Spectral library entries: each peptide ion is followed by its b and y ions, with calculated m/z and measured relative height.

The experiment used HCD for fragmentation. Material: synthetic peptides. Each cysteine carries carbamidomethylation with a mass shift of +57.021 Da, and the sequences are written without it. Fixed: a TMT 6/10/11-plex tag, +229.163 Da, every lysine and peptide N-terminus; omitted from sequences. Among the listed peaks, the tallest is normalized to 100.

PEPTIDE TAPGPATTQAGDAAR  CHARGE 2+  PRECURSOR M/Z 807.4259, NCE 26
  175.119 / 12.0 <y1>
  246.156 / 2.0 <y2>
  317.193 / 55.0 <y3>
  331.218 / 29.0 <b1>
  402.255 / 100.0 <b2>
  489.242 / 2.0 <y5>
  499.308 / 2.0 <b3>
  556.329 / 10.0 <b4>
  560.279 / 3.0 <y6>
  606.802 / 17.0 <y13^2>
  642.321 / 14.0 <y14^2>
  688.337 / 2.0 <y7>
  724.419 / 5.0 <b6>
  789.385 / 6.0 <y8>
  825.467 / 4.0 <b7>
  890.433 / 4.0 <y9>
  926.514 / 3.0 <b8>
  1054.573 / 4.0 <b9>
  1058.522 / 7.0 <y11>
  1125.610 / 2.0 <b10>
  1212.597 / 89.0 <y13>
  1283.634 / 19.0 <y14>
  1297.659 / 39.0 <b12>
  1368.696 / 2.0 <b13>
  1439.733 / 7.0 <b14>

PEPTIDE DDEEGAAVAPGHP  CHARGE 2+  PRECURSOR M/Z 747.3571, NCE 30
  116.071 / 2.0 <y1>
  253.130 / 15.0 <y2>
  310.151 / 14.0 <y3>
  345.197 / 4.0 <b1>
  407.204 / 78.0 <y4>
  460.224 / 14.0 <b2>
  478.241 / 16.0 <y5>
  577.309 / 2.0 <y6>
  589.267 / 5.0 <b3>
  648.346 / 1.0 <y7>
  689.825 / 65.0 <b12^2>
  718.309 / 7.0 <b4>
  775.331 / 5.0 <b5>
  846.368 / 18.0 <b6>
  917.405 / 46.0 <b7>
  1016.473 / 55.0 <b8>
  1034.490 / 1.0 <y11>
  1087.510 / 100.0 <b9>
  1241.585 / 21.0 <b11>

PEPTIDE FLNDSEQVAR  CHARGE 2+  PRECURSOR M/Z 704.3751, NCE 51
  175.119 / 100.0 <y1>
  246.156 / 16.0 <y2>
  345.224 / 6.0 <y3>
  377.239 / 98.0 <b1>
  473.283 / 14.0 <y4>
  490.323 / 38.0 <b2>
  602.326 / 4.0 <y5>
  604.366 / 31.0 <b3>
  689.358 / 14.0 <y6>
  719.393 / 79.0 <b4>
  806.425 / 15.0 <b5>
  935.467 / 6.0 <b6>

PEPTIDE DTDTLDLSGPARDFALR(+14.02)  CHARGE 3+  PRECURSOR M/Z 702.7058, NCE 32
  189.135 / 23.0 <y1>
  302.219 / 2.0 <y2>
  345.197 / 5.0 <b1>
  480.275 / 2.0 <y8^2>
  508.785 / 2.0 <y9^2>
  520.324 / 12.0 <y4>
  552.301 / 2.0 <y10^2>
  561.272 / 15.0 <b3>
  608.844 / 100.0 <y11^2>
  635.351 / 3.0 <y5>
  662.319 / 7.0 <b4>
  666.357 / 4.0 <y12^2>
  722.899 / 2.0 <y13^2>
  736.383 / 3.0 <b12^2>
  773.423 / 20.0 <y14^2>
  775.404 / 4.0 <b5>
  793.897 / 14.0 <b13^2>
  830.936 / 1.0 <y15^2>
  867.431 / 2.0 <b14^2>
  881.460 / 8.0 <y16^2>
  890.430 / 41.0 <b6>
  902.949 / 7.0 <b15^2>
  959.491 / 16.0 <b16^2>
  1003.515 / 2.0 <b7>
  1090.547 / 2.0 <b8>
  1147.568 / 1.0 <b9>

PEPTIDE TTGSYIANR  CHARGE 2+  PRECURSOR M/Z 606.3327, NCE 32
  175.119 / 75.0 <y1>
  289.162 / 6.0 <y2>
  331.218 / 36.0 <b1>
  360.199 / 10.0 <y3>
  432.266 / 13.0 <b2>
  473.283 / 6.0 <y4>
  489.287 / 7.0 <b3>
  576.319 / 37.0 <b4>
  636.346 / 7.0 <y5>
  723.378 / 6.0 <y6>
  739.382 / 100.0 <b5>
  780.400 / 23.0 <y7>
  852.466 / 56.0 <b6>
  881.448 / 48.0 <y8>
  923.504 / 42.0 <b7>
  1037.547 / 36.0 <b8>

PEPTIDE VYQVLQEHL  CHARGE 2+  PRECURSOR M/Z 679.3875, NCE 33
  269.161 / 100.0 <y2>
  329.239 / 20.0 <b1>
  398.203 / 21.0 <y3>
  492.302 / 12.0 <b2>
  526.262 / 9.0 <y4>
  613.840 / 51.0 <b8^2>
  620.361 / 45.0 <b3>
  639.346 / 8.0 <y5>
  719.429 / 75.0 <b4>
  738.414 / 2.0 <y6>
  832.513 / 53.0 <b5>
  960.572 / 40.0 <b6>
  1029.536 / 4.0 <y8>
  1089.614 / 66.0 <b7>

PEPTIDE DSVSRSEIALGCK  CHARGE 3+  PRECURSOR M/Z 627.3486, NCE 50
  268.657 / 2.0 <y2^2>
  345.197 / 100.0 <b1>
  376.276 / 61.0 <y1>
  387.719 / 23.0 <b5^2>
  431.235 / 11.0 <b6^2>
  432.229 / 95.0 <b2>
  495.756 / 33.0 <b7^2>
  531.298 / 71.0 <b3>
  536.306 / 19.0 <y2>
  552.298 / 13.0 <b8^2>
  587.817 / 7.0 <b9^2>
  593.328 / 48.0 <y3>
  618.330 / 45.0 <b4>
  706.412 / 15.0 <y4>
  777.449 / 12.0 <y5>
  990.505 / 7.0 <b7>
  1103.589 / 5.0 <b8>

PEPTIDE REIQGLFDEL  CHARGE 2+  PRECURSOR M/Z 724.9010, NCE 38
  132.102 / 4.0 <y1>
  261.145 / 1.0 <y2>
  376.171 / 2.0 <y3>
  386.271 / 4.0 <b1>
  407.243 / 18.0 <b5^2>
  463.785 / 21.0 <b6^2>
  515.314 / 4.0 <b2>
  523.240 / 1.0 <y4>
  537.319 / 13.0 <b7^2>
  594.832 / 100.0 <b8^2>
  628.398 / 4.0 <b3>
  659.354 / 16.0 <b9^2>
  756.457 / 4.0 <b4>
  813.478 / 9.0 <b5>
  926.562 / 9.0 <b6>
  1073.630 / 3.0 <b7>
  1188.657 / 8.0 <b8>

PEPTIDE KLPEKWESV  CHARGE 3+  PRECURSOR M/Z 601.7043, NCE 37
  118.086 / 7.3 <y1>
  205.118 / 16.4 <y2>
  294.218 / 96.4 <b1^2>
  350.760 / 100.0 <b2^2>
  399.286 / 5.5 <b3^2>
  463.807 / 43.7 <b4^2>
  552.300 / 10.9 <y7^2>
  587.428 / 32.7 <b1>
  642.436 / 27.3 <b5^2>
  700.512 / 16.4 <b2>
  735.476 / 7.3 <b6^2>
  799.997 / 14.6 <b7^2>
  843.513 / 3.6 <b8^2>
  877.498 / 23.6 <y5>
  926.608 / 5.5 <b4>
  1006.541 / 9.1 <y6>
  1103.593 / 63.7 <y7>
  1216.677 / 14.6 <y8>